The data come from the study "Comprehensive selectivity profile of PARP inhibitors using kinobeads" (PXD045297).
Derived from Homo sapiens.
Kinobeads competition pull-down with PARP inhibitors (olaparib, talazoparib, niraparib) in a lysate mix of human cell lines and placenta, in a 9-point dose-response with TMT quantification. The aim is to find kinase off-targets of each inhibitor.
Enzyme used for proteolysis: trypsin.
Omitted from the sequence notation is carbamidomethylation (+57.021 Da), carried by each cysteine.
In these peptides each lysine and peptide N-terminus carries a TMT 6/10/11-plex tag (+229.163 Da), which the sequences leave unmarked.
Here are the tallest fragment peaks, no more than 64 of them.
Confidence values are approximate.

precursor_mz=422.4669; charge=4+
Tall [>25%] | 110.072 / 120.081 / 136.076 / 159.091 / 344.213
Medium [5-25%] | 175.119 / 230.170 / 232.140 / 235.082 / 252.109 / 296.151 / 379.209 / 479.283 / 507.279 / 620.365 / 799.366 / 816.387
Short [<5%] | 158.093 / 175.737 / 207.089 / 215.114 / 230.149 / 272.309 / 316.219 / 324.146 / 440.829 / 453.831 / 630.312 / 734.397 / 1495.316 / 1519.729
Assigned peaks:
175.119 → y1 +R
232.140 → y2 +G
379.209 → y3 +F
630.312 → y5 +NH
816.387 → y6 +W
344.213 → b1 +N
507.279 → b2 +Y
620.365 → b3 +L
734.397 → b4 +N
158.093 → y1-NH3
215.114 → y2-NH3
799.366 → y6-NH3
316.219 → a1
479.283 → a2
252.109 → internal NH
296.151 → internal HW-CO
324.146 → internal HW
110.072 → imm(H)
120.081 → imm(F)
136.076 → imm(Y)
159.091 → imm(W)
230.170 → cleaved tag
Likeliest peptide: NYLNHWNHFGR
ID confidence: 99%
Calculated monoisotopic mass: 1685.8378 Da
Error: +0.4 ppm
Intensity explained: 90%
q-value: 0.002
Order not fixed by the main ion series: N7-H8